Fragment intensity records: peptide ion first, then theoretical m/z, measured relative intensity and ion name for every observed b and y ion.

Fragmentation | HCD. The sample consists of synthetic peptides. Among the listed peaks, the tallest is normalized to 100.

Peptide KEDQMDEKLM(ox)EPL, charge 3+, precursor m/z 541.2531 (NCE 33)
(229.155,100) = y(2)
(697.302,20) = b(11)++
(501.230,17) = b(4)
(132.102,17) = y(1)
(632.781,15) = b(10)++
(747.298,13) = b(6)
(373.172,11) = b(3)
(876.340,11) = b(7)
(559.263,10) = b(9)++
(632.271,9) = b(5)
(258.145,5) = b(2)
(1004.435,3) = b(8)
(745.829,3) = b(12)++
(502.721,1) = b(8)++
(358.197,1) = y(3)

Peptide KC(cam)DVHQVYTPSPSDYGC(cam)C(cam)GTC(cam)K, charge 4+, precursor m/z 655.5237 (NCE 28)
(842.295,100) = y(7)
(658.309,80) = b(11)++
(807.865,66) = b(14)++
(566.266,61) = b(9)++
(625.243,38) = y(5)
(652.739,33) = y(11)++
(785.274,30) = y(6)
(1131.525,30) = b(9)
(1005.359,29) = y(8)
(465.213,23) = y(4)
(1120.386,23) = y(9)
(307.143,16) = y(2)
(515.742,16) = b(8)++
(1030.477,16) = b(8)
(147.113,16) = y(1)
(867.414,15) = b(7)
(503.183,15) = y(8)++
(1207.418,14) = y(10)
(393.141,13) = y(6)++
(640.287,12) = b(5)
(768.346,10) = b(6)
(384.677,10) = b(6)++
(750.351,10) = b(13)++
(408.191,10) = y(3)
(434.211,9) = b(7)++
(421.651,8) = y(7)++
(917.907,6) = b(16)++
(560.696,5) = y(9)++
(614.793,4) = b(10)++
(404.160,4) = b(3)
(313.125,4) = y(5)++
(500.570,4) = b(13)+++

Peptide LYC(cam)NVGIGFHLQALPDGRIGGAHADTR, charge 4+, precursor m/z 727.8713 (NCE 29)
(753.730,100) = y(22)+++
(878.440,84) = b(25)+++
(276.167,55) = y(2)
(878.110,54) = y(25)+++
(555.792,41) = y(11)++
(786.752,29) = y(23)+++
(824.767,29) = y(24)+++
(697.028,25) = y(20)+++
(728.046,20) = b(20)+++
(661.832,19) = y(13)++
(277.155,19) = b(2)
(817.922,14) = y(16)++
(874.464,13) = y(17)++
(437.185,13) = b(3)
(1045.038,10) = y(20)++
(753.892,9) = y(15)++
(734.722,9) = y(21)+++
(628.998,9) = y(18)+++
(650.297,8) = b(5)
(932.465,7) = y(26)+++
(942.993,7) = y(18)++
(718.374,7) = y(14)++
(1179.625,6) = y(23)++
(1130.091,6) = y(22)++
(551.228,5) = b(4)
(175.119,4) = y(1)
(820.402,3) = b(7)
(678.021,3) = y(19)+++
(1006.512,2) = b(18)++
(1016.527,2) = y(19)++
(613.305,2) = y(12)++
(599.290,2) = y(5)
(842.437,1) = b(15)++
(583.311,1) = y(17)+++
(441.557,1) = y(13)+++

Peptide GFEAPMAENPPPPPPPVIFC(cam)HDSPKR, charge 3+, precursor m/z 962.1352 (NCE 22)
(969.506,100) = y(17)++
(920.980,33) = y(16)++
(947.393,30) = b(9)
(872.454,29) = y(15)++
(1026.528,19) = y(18)++
(1240.614,13) = y(22)++
(833.350,11) = b(8)
(405.177,8) = b(4)
(1044.446,7) = b(10)
(823.927,7) = y(14)++
(704.307,6) = b(7)
(1091.049,6) = y(19)++
(726.874,5) = y(12)++
(775.401,4) = y(13)++
(175.119,4) = y(1)
(1141.498,4) = b(11)
(205.097,4) = b(2)
(334.140,3) = b(3)
(487.299,3) = y(4)
(1126.568,3) = y(20)++
(1276.133,2) = y(23)++
(1192.088,2) = y(21)++
(633.270,2) = b(6)

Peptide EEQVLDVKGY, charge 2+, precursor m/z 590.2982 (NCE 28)
(694.377,100) = y(6)
(581.293,76) = y(5)
(367.198,50) = y(3)
(793.445,41) = y(7)
(466.266,36) = y(4)
(387.151,29) = b(3)
(921.504,15) = y(8)
(259.092,13) = b(2)
(239.103,12) = y(2)
(486.219,11) = b(4)
(182.081,9) = y(1)
(461.256,6) = y(8)++
(347.692,5) = y(6)++
(998.515,4) = b(9)
(714.330,4) = b(6)
(599.304,3) = b(5)
(813.399,2) = b(7)
(1050.547,1) = y(9)
(397.226,1) = y(7)++

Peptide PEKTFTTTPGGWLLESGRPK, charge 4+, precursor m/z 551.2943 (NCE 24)
(648.857,100) = y(12)++
(432.907,45) = y(12)+++
(673.363,21) = y(6)
(453.732,19) = b(8)++
(544.320,18) = y(5)
(699.380,14) = y(13)++
(652.320,14) = b(12)++
(393.727,13) = y(7)++
(708.862,10) = b(13)++
(466.589,9) = y(13)+++
(786.447,8) = y(7)
(749.904,7) = y(14)++
(906.457,7) = b(8)
(600.330,7) = y(11)++
(457.288,6) = y(4)
(403.208,6) = b(7)++
(337.185,5) = y(6)++
(352.684,5) = b(6)++
(704.361,4) = b(6)
(272.664,4) = y(5)++
(702.372,4) = y(19)+++
(450.269,3) = y(8)++
(559.280,3) = b(11)++
(805.409,3) = b(7)
(244.166,3) = y(2)
(227.103,3) = b(2)
(659.358,2) = y(18)+++
(355.198,2) = b(3)
(765.404,2) = b(14)++
(302.160,2) = b(5)++
(800.428,2) = y(15)++
(456.245,2) = b(4)
(653.671,2) = b(18)+++
(603.314,1) = b(5)
(502.258,1) = b(9)++
(530.769,1) = b(10)++
(147.113,1) = y(1)
(571.819,1) = y(10)++
(899.531,1) = y(8)
(582.977,1) = y(16)+++
(500.272,1) = y(14)+++